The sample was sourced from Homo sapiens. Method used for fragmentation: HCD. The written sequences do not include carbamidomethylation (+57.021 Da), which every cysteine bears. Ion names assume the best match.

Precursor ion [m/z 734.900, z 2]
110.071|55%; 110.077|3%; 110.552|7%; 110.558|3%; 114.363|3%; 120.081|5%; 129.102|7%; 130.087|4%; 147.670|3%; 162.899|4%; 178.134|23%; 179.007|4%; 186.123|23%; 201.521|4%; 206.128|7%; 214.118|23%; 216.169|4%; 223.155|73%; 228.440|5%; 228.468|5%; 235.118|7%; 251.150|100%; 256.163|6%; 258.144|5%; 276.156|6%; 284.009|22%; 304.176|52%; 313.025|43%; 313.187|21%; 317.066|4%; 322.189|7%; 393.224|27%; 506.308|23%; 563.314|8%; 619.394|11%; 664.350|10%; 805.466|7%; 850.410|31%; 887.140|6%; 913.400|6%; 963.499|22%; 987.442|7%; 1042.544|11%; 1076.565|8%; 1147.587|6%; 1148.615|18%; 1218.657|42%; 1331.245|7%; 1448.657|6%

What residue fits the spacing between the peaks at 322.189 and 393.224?
The difference is 71.035, which corresponds to alanine (A), residue mass 71.037.

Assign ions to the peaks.
| m/z | ion |
|---|---|
| 110.071 | imm. H |
| 129.102 | y(1)-H2O |
| 130.087 | y(1)-NH3 |
| 223.155 | a(2) |
| 251.150 | b(2) |
| 256.163 | int. LAA |
| 258.144 | y(2)-H2O |
| 276.156 | y(2) |
| 304.176 | b(3)-H2O |
| 322.189 | b(3) |
| 393.224 | b(4) |
| 506.308 | b(5) |
| 619.394 | b(6) |
| 664.350 | y(6) |
| 805.466 | b(8) |
| 850.410 | y(8) |
| 963.499 | y(9) |
| 1218.657 | y(12) |

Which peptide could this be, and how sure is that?
HLAAILGETSTVEK
Assignment confidence: high, 99%

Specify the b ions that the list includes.
b2, b3, b4, b5, b6 and b8.